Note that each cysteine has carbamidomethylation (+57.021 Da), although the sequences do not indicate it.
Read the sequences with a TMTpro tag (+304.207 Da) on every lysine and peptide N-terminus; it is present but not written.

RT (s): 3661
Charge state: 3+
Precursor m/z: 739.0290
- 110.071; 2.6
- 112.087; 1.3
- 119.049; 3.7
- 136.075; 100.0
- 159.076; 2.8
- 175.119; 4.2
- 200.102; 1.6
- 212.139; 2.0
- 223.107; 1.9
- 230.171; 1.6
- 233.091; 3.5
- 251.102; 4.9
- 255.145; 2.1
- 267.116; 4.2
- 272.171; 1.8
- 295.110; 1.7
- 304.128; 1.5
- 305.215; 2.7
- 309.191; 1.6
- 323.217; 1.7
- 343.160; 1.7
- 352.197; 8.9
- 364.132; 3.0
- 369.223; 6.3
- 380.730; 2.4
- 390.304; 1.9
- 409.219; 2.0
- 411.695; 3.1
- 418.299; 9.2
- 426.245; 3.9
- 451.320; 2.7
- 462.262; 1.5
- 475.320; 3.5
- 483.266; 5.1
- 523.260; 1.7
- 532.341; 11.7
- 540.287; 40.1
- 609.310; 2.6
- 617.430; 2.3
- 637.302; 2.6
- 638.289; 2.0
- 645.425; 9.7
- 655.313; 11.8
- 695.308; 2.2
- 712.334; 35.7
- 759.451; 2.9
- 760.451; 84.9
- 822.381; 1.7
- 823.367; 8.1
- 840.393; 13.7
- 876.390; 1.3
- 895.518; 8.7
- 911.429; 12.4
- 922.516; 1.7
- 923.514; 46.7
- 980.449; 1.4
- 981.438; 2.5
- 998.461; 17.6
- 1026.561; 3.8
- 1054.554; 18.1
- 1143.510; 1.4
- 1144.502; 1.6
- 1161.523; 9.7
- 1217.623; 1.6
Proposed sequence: LGGLDYMYSAQGN[+0.9840]GGGPPR
Posterior probability: 0.99
Share of listed intensity explained: 93%; Bond coverage: 18 of 18; Source protein: N-terminal kinase-like protein (SCYL1, Q96KG9); Location: 157-175
Marked peaks: immonium Y (136.075), b5 (760.451), b6 (923.514), y6 (540.287), y8 (712.334), b7 (1054.554), y11 (998.461), y9 (840.393), y10 (911.429), y7 (655.313), b3 (532.341), b4 (645.425), y12 (1161.523), b1 (418.299), y3-NH3 (352.197), a6 (895.518), y9-NH3 (823.367), y3 (369.223), y5 (483.266), int(YS) (251.102), int(YM-CO) (267.116), y1 (175.119), y4 (426.245), a7 (1026.561), int(YS-H2O) (233.091), b2 (475.320), int(SA) (159.076), cleaved tag (305.215), y11-NH3 (981.438), a4 (617.430), y8-NH3 (695.308), y2-NH3 (255.145), y4-NH3 (409.219), y7-NH3 (638.289), int(YS-CO) (223.107), a1 (390.304), y2 (272.171), int(GGLD) (343.160), y6-NH3 (523.260), int(YM) (295.110), y12-NH3 (1144.502), int(AQ) (200.102), b8 (1217.623), y11-H2O (980.449), y12-H2O (1143.510), immonium R-NH3 (112.087)

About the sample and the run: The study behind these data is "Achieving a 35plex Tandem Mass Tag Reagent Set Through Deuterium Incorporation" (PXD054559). This sample is of Homo sapiens origin. Conditions of this sample: material: cells. Protease: trypsin. Fragmented using HCD.